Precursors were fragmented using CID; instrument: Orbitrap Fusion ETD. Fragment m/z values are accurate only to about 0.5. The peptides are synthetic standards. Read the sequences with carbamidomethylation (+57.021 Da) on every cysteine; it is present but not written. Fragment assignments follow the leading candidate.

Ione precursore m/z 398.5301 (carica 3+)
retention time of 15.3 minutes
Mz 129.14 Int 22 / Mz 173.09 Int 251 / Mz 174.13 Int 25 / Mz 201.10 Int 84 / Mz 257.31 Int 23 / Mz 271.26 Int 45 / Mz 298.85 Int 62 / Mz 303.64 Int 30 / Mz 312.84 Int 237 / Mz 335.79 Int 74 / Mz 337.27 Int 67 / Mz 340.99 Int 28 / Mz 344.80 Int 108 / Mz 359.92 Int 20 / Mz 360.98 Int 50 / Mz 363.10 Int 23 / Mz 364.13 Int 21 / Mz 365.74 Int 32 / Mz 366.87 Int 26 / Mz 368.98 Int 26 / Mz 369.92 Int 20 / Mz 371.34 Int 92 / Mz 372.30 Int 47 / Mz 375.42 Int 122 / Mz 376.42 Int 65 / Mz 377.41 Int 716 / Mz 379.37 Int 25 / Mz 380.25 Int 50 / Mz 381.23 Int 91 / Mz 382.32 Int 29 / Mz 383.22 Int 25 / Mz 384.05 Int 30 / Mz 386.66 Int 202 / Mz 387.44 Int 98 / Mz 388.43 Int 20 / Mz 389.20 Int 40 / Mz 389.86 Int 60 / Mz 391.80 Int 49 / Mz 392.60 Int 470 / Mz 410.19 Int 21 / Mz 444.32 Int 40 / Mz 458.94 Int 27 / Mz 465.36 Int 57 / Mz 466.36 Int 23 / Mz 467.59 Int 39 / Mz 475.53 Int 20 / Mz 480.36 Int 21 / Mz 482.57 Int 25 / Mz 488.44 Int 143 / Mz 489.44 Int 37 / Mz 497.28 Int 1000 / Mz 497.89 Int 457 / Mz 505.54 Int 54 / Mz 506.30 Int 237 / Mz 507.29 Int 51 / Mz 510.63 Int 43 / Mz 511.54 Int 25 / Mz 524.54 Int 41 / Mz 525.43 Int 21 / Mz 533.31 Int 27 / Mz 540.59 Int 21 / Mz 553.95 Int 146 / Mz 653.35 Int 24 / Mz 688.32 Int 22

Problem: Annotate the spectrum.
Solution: 375.42 [y3 +NNK] | 506.30 [y4 +M] | 653.35 [y5 +M(ox)] | 497.28 [y8++ +RSP] | 553.95 [y9++ +L] | 201.10 [b2 +SL] | 444.32 [b4 +RS] | 688.32 [b6 +PM(ox)] | 344.80 [b6++] | 173.09 [a2] | 488.44 [y8-H2O++ or y4-H2O] | 392.60 [parent-H2O+++] | 507.29 [y4 13C]

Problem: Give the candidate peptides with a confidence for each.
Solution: SLRSPM(ox)MNNK (confidence 99%)

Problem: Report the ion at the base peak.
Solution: At m/z 497.28: y8++, corresponding to the last 8 residues (RSPMMNNK), charge 2+.

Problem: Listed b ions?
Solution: b2, b4 and b6.

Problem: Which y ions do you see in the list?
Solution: y3, y4, y5, y8 and y9.

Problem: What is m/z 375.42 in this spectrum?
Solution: m/z 375.42 = y3; the last 3 residues (NNK), charge 1+.